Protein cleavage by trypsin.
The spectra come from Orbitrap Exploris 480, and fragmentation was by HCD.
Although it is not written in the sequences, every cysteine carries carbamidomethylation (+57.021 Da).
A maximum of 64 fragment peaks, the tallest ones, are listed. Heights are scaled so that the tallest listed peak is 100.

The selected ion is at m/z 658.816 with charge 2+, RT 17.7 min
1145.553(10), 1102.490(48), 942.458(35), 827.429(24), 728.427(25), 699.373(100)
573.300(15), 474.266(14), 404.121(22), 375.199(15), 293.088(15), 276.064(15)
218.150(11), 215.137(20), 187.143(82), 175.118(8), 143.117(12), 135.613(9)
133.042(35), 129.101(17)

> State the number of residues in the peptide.
The peptide has 11 residues.

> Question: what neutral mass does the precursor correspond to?
1315.617 Da, obtained as 2 × (m/z − 1.00728).

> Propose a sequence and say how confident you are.
TLCDQPQVAER [near certain]

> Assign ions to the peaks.
ion	m/z
C(cam) immonium	133.042
y1	175.118
a2	187.143
b2	215.137
internal-CD	276.064
y3	375.199
internal-CDQ	404.121
y4	474.266
y6	699.373
y7	827.429
y8	942.458
y9	1102.490